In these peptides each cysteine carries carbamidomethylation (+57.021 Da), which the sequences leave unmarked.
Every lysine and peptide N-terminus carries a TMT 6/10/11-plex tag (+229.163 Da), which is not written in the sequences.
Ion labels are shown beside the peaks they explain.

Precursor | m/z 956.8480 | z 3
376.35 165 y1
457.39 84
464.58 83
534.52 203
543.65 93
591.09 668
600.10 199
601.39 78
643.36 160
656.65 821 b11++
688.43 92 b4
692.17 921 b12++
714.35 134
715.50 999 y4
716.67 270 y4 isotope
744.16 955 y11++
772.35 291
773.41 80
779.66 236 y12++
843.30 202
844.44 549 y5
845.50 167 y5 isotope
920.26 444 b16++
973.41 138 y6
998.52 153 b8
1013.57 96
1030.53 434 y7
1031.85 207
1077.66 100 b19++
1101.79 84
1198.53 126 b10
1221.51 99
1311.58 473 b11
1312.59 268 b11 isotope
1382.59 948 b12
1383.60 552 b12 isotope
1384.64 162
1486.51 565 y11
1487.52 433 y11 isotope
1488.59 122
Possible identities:
1. ELESPAAASLLAPMDLGEEPLEK (99%)
Modifications: only the fixed ones | Intensity explained: 76% | Cleavages seen: 10 of 22 | Source protein: Ectonucleotide pyrophosphatase/phosphodiesterase family member 1 (Enpp1, P06802) | Protein positions: 22-44 | Protein's organism: Mus musculus

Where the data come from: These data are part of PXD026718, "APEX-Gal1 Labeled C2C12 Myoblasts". organism=Mus musculus. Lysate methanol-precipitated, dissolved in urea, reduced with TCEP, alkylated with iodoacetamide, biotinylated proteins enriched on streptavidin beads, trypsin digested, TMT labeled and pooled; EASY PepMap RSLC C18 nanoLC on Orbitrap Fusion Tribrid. Sample details: strain: C2C12; material: myoblast cells; treatment: APEX-galectin-1 proximity labeling; extract: streptavidin enrichment of biotinylated proteins. Digestion enzyme: trypsin. Mass spectrometer: Orbitrap Fusion. Fragmentation method: CID. Expect fragment mass errors of up to 0.5 m/z.